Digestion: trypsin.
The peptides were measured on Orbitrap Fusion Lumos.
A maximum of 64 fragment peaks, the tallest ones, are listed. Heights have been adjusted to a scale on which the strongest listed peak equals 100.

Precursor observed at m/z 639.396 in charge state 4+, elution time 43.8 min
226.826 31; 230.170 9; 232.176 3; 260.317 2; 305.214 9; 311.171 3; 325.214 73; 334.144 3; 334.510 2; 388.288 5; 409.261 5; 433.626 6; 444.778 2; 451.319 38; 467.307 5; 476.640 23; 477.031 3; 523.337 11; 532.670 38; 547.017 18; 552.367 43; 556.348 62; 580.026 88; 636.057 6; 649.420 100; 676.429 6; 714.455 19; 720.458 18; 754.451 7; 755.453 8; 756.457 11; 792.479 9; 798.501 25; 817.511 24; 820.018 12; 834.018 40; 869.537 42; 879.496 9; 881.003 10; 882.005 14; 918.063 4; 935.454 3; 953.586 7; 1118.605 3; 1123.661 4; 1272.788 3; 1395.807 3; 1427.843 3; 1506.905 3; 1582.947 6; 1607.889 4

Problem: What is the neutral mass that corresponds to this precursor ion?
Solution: 2553.555 Da, found by subtracting 1.00728 from the m/z and multiplying the difference by 4.

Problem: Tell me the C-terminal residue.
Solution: Residue: lysine (K).

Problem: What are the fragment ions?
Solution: y1 at 451.319; y2 at 552.367; y3 at 649.420; y3(2+) at 325.214; y4 at 720.458; y5 at 817.511; y5(2+) at 409.261; y6(2+) at 444.778; b3(3+) at 433.626; b4(2+) at 714.455; b4(3+) at 476.640; b6(2+) at 798.501; b6(3+) at 532.670; b7(2+) at 834.018; b7(3+) at 556.348; b8(2+) at 869.537; b8(3+) at 580.026; b9(2+) at 918.063; b10(2+) at 953.586; b10(3+) at 636.057; internal-PAAA at 311.171; whole tag at 305.214

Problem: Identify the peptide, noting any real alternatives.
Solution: (+304.21)-K(+304.21)K(+304.21)EEPAAAPAPTK(+304.21), probability 99%

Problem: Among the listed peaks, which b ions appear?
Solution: b3, b4, b6, b7, b8, b9 and b10.